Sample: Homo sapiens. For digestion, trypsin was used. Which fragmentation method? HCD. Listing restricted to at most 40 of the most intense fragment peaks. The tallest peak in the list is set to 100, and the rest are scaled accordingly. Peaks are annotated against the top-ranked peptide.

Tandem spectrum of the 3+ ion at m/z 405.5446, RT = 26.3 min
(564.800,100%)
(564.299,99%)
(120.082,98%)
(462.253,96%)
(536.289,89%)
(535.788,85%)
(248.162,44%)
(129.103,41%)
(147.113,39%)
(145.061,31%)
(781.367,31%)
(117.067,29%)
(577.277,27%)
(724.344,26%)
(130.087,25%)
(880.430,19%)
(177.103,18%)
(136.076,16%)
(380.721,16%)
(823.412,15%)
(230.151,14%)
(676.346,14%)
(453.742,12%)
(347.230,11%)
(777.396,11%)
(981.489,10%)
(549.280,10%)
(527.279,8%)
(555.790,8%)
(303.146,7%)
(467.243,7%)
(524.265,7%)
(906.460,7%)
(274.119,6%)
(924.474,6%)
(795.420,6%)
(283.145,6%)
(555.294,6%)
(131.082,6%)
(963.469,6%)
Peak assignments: y1+ = 147.113 | y2+ = 248.162 | y3+ = 347.230 | y6++ = 380.721 | y7++ = 462.253 | y8++ = 535.788 | y9++ = 564.299 | b2+ = 145.061 | y1-H2O+ = 129.103 | y1-NH3+ = 130.087 | y2-H2O+ = 230.151 | y7-NH3++ = 453.742 | y8-NH3++ = 527.279 | y9-H2O++ = 555.294 | y9-NH3++ = 555.790 | b3-H2O+ = 274.119 | a2+ = 117.067 | int(FYR) = 467.243 | int(GFYR) = 524.265 | int(YRQE) = 577.277 | imm F = 120.082 | imm Y = 136.076 | y8++ isotope = 536.289 | y9++ isotope = 564.800
Sequence: SGFYRQEVTK (high)
Mods: none
Elemental formula: C54H83N15O17
Error: +2.3 ppm
Intensity explained: 82%
Protein match: Mitogen-activated protein kinase 12 (MAPK12, P53778)
Species: Homo sapiens